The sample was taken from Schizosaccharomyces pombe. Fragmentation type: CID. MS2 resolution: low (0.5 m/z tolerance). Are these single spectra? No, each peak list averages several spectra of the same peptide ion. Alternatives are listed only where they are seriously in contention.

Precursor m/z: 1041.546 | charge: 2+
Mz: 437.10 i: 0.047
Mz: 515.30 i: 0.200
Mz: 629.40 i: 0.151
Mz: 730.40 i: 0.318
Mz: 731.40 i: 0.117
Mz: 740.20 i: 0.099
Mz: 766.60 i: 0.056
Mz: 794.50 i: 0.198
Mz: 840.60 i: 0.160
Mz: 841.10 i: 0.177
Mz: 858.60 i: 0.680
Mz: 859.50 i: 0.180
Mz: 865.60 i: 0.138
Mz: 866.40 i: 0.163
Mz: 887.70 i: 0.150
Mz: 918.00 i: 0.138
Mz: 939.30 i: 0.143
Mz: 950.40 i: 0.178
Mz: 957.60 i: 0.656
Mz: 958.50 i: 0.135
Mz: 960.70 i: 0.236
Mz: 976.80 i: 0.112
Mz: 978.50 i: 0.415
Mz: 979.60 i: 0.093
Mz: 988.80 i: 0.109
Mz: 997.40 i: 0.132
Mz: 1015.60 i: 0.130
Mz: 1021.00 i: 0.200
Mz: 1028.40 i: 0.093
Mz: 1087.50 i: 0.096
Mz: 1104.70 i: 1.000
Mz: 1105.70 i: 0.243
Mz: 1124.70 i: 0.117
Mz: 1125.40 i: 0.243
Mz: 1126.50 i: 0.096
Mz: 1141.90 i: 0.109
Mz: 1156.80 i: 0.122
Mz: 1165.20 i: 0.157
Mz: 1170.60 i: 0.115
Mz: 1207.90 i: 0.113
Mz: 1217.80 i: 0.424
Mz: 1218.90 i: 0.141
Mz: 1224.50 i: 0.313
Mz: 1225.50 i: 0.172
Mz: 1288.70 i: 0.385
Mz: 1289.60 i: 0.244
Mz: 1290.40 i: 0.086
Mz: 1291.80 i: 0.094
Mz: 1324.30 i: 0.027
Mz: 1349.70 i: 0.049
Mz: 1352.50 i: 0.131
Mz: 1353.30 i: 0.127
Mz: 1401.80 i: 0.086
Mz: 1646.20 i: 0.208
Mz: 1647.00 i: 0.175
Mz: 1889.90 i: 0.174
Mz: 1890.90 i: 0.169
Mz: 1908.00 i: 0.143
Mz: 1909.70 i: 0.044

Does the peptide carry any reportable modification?
Modified: yes (carbamidomethylation on C2).

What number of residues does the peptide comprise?
The peptide is 17 residues long.

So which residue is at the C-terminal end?
R, that is, arginine.

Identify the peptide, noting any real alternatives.
FC(+57.02)EPFLALFVQTNNLLR, probability 99%

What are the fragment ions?
* 1104.70 = y9
* 858.60 = y7
* 957.60 = y8
* 1217.80 = y10
* 978.50 = b8
* 1288.70 = y11
* 730.40 = y6
* 1224.50 = b10
* 1289.60 = y11 M+1
* 1105.70 = y9 M+1
* 1125.40 = b9
* 1646.20 = y14
* 515.30 = y4
* 794.50 = b6
* 859.50 = y7 M+1
* 1647.00 = y14 M+1
* 1889.90 = b16-H2O
* 1225.50 = b10 M+1
* 1890.90 = b16-H2O M+1
* 840.60 = y7-H2O
* 629.40 = y5
* 1908.00 = b16
* 1218.90 = y10 M+1
* 865.60 = b7
* 958.50 = y8 M+1
* 1352.50 = b11
* 1353.30 = b11 M+1
* 731.40 = y6 M+1
* 1126.50 = b9 M+1
* 979.60 = b8 M+1
* 1401.80 = y12
* 437.10 = b3

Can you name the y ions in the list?
y4, y5, y6, y7, y8, y9, y10, y11, y12 and y14.